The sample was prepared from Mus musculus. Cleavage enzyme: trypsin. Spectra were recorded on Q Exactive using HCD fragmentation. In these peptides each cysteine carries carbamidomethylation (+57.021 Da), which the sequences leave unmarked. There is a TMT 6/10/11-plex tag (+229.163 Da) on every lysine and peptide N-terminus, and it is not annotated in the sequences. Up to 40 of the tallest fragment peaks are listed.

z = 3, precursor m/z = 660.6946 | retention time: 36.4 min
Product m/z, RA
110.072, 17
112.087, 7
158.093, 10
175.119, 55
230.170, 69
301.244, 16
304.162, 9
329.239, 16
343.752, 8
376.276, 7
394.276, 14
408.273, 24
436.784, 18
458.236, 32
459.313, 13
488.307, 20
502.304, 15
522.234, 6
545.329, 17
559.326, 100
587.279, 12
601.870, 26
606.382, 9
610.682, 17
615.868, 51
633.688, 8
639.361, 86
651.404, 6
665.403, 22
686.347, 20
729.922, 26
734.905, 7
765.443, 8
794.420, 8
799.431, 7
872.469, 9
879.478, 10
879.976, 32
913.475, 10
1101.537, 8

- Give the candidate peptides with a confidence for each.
    VKEGMNIVEAM[+15.9949]ER [0.99]

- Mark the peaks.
  immonium R-NH3 112.087 | y1-NH3 158.093 | y1 175.119 | cleaved tag 230.170 | a1 301.244 | y2 304.162 | b1 329.239 | b2++ 343.752 | b3++ 408.273 | b4++ 436.784 | y4-CH4SO 458.236 | b5++ 502.304 | y4 522.234 | b6++ 559.326 | y5-CH4SO 587.279 | b7++ 615.868 | prec-CH4SO+++ 639.361 | b8++ 665.403 | y6-CH4SO 686.347 | b9++ 729.922 | b10++ 765.443 | y7-CH4SO 799.431 | y8-CH4SO 913.475 | y10-CH4SO 1101.537

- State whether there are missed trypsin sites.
  Total missed: 1 (after K2).

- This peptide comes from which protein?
  Peptidyl-prolyl cis-trans isomerase A (Ppia, P17742), residues 132 to 144.